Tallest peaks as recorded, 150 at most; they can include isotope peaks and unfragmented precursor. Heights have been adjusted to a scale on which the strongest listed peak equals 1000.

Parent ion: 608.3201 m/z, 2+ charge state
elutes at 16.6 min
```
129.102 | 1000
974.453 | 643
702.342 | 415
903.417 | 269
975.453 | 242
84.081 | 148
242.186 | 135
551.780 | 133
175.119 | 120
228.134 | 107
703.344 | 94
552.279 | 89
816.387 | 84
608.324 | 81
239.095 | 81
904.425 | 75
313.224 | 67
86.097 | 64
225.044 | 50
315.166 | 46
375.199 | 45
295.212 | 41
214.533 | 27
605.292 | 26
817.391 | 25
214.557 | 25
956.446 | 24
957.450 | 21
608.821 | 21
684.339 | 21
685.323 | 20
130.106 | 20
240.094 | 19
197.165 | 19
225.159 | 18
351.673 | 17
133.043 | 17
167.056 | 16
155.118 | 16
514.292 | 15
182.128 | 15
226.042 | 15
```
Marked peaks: 974.453 y9 | 702.342 y6 | 903.417 y8 | 975.453 y9 iso1 | 84.081 immonium K-NH3 | 242.186 b2 | 551.780 y10 2+ | 175.119 y1 | 703.344 y6 iso1 | 552.279 y10 2+ iso1 | 816.387 y7 | 608.324 parent 2+ | 904.425 y8 iso1 | 313.224 b3 | 86.097 immonium L/I | 375.199 y3 | 295.212 b3-H2O | 605.292 y5 | 817.391 y7 iso1 | 956.446 y9-H2O | 957.450 y9-H2O iso1 | 608.821 parent 2+ iso1 | 225.159 b2-NH3 | 351.673 y6 2+
Assignment: LKASNPTEAER
Estimated probability: 99%
Chemical formula: C50H86N16O19
Calculated monoisotopic mass: 1214.6255 Da
Share of listed intensity explained: 66%
Backbone bonds with an ion: 8 of 10
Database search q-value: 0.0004
Source protein: beta-N-acetylhexosaminidase (DPMN_001001, A0A9D4MGY9)
Protein positions: 483-493
Taxon: Dreissena polymorpha
Observed mass: 1214.626 Da
Residues the ladder does not order: T7-E8, A9-E10

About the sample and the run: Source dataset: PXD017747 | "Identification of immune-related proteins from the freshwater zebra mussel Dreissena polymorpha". organism=Dreissena polymorpha. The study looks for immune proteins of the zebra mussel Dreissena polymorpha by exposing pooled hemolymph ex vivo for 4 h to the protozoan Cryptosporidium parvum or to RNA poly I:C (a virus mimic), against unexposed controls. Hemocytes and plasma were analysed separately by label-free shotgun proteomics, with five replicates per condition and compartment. For digestion, trypsin was used. MS instrument: Q Exactive HF.